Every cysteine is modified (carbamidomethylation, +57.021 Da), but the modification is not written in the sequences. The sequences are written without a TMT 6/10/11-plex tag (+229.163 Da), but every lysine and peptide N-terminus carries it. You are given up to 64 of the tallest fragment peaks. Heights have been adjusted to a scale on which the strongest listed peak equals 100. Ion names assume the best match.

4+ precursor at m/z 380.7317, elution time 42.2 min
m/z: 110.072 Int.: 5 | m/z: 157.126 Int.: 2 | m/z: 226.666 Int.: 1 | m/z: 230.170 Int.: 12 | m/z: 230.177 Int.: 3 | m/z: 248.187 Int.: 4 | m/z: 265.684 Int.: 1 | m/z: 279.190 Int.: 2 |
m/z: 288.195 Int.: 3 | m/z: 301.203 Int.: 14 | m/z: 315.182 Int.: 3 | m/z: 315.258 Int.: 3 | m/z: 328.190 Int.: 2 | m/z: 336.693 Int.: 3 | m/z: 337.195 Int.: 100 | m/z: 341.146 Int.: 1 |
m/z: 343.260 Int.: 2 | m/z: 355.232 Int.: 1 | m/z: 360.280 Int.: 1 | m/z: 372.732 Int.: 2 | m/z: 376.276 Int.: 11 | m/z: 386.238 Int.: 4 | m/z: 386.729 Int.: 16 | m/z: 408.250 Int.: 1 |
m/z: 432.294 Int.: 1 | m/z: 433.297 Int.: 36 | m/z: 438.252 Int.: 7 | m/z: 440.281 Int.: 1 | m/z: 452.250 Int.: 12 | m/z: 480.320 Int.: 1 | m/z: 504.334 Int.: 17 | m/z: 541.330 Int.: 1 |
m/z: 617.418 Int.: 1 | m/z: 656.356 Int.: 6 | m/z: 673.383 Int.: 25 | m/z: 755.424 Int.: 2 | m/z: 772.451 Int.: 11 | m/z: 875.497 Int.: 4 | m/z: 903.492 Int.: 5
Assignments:
- y1, 376.28
- y2, 433.30
- y3, 504.33
- y4, 617.42
- b4, 673.38
- b4²⁺, 337.20
- b5, 772.45
- b5²⁺, 386.73
- b6, 903.49
- b6²⁺, 452.25
- b2-NH3, 440.28
- b3-NH3, 541.33
- b4-NH3, 656.36
- b4-H2O²⁺, 328.19
- b5-NH3, 755.42
- a6, 875.50
- cleaved tag, 230.17
Best candidate: RATDVMIAGK (near certain)
Elemental formula: C60[13C]8H120N16[15N]2O18S
Theoretical neutral mass: 1518.8958 Da
Precursor mass error: +1.3 ppm
Matched intensity: 80%
Bonds covered: 6 of 9
Measured neutral mass: 1518.898 Da

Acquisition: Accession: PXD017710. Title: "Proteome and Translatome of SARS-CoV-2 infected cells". Sample from Homo sapiens. Enzymatic digestion was performed using trypsin. Mass spectrometer: Q Exactive HF. Fragmentation method: HCD.